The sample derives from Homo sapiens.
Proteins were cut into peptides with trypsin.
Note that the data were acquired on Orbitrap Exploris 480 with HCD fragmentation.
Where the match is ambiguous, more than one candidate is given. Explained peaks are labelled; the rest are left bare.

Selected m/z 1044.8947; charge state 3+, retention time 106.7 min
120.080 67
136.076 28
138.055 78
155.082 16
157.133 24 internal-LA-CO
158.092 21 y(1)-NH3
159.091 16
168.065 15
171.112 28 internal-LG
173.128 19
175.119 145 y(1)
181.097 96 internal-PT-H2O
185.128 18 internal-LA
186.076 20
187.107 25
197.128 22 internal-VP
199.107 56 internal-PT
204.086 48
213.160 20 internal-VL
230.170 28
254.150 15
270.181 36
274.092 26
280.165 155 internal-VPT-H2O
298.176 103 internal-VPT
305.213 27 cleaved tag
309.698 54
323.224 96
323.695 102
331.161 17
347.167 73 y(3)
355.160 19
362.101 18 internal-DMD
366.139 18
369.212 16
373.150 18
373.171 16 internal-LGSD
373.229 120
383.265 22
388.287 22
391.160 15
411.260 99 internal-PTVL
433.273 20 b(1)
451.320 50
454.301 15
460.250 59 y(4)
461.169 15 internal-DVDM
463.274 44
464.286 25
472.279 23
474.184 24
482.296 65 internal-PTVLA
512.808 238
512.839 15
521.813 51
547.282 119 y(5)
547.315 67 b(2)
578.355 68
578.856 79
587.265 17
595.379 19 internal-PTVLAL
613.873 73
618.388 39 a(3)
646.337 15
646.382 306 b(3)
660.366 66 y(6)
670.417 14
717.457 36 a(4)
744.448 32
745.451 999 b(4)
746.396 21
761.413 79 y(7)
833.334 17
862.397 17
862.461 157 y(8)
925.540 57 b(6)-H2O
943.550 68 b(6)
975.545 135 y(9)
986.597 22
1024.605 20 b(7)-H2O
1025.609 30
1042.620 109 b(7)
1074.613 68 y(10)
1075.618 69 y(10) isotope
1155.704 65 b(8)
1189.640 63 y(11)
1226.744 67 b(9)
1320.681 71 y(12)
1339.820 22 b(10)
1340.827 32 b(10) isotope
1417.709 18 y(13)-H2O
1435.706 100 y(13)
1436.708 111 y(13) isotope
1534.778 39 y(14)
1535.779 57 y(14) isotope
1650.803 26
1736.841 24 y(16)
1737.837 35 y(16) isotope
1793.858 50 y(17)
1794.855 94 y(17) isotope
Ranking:
- (tmtpro)-QNVVPTVLALGSDVDMDVLTTLSLGDR, 0.99
Mods: a TMTpro tag on the N-terminus
Chemical formula: C129[13C]7H231N33[15N]2O46S
Calculated mass: 3131.6709 Da
Bonds covered: 23 of 26
Protein match: Collagen alpha-2(VI) chain (COL6A2, P12110)
Position in protein: 967-993
Taxon: Homo sapiens
Neutral mass: 3131.662 Da